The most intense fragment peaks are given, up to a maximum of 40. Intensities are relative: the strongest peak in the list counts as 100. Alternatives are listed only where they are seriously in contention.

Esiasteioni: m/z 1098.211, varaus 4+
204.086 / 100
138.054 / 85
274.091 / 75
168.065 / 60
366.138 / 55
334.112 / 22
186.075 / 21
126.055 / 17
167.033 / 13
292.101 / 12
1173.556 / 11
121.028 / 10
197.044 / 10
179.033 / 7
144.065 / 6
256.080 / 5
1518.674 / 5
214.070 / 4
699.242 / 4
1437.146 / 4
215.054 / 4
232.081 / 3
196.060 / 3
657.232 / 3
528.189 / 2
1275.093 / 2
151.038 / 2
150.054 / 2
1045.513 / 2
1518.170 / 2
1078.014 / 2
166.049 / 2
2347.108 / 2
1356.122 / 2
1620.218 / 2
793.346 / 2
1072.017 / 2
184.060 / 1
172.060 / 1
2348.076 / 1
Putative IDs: unassigned
Neutral mass: 4388.815 Da

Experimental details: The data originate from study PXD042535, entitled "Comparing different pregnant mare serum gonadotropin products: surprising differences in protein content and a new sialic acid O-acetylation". Biological source: Equus caballus. The digest was prepared with trypsin. Mass spectrometer: Q Exactive.